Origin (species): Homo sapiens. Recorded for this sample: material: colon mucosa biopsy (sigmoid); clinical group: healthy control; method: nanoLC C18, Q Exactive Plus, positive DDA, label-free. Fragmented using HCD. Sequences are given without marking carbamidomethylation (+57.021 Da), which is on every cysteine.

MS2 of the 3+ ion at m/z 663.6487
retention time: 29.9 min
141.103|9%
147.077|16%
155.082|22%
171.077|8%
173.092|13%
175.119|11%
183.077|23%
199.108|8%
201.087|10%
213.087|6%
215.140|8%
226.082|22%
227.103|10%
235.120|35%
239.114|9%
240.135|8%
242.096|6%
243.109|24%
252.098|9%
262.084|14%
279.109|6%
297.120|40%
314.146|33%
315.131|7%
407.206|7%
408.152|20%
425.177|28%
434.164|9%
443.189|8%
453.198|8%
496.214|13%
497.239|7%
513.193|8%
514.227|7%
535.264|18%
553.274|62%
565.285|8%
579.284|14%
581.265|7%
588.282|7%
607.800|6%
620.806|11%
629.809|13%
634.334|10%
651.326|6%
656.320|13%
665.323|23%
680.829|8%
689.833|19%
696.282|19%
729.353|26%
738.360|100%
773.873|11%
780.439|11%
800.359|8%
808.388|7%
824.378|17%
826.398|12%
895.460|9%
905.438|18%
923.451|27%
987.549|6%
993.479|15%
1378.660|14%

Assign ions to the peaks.
147.077 → y1
553.274 → y5
780.439 → y7
895.460 → y8
1378.660 → y12
689.833 → y12^2
738.360 → y13^2
773.873 → y14^2
201.087 → b2
315.131 → b3
443.189 → b4
514.227 → b5
535.264 → y5-H2O
634.334 → y6-H2O
680.829 → y12-H2O^2
729.353 → y13-H2O^2
183.077 → b2-H2O
297.120 → b3-H2O
425.177 → b4-H2O
496.214 → b5-H2O
173.092 → a2
199.108 → int PE-CO
227.103 → int PE
235.120 → int PH
239.114 → int HT
243.109 → int NQ
314.146 → int ANQ
407.206 → int PHTA
453.198 → int PPEE
696.282 → int PPEEQD

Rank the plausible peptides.
EANQAPPEEQDKVPHTAQ
Assignment confidence: 99%
Other candidates: -

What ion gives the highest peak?
Identity of m/z 738.360: y13^2 - the last 13 residues (PPEEQDKVPHTAQ), charge 2+.

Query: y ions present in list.
y1, y5, y7, y8, y12, y13 and y14.

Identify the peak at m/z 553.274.
The peak at m/z 553.274 is assigned to y5, which represents the last 5 residues (PHTAQ), charge 1+.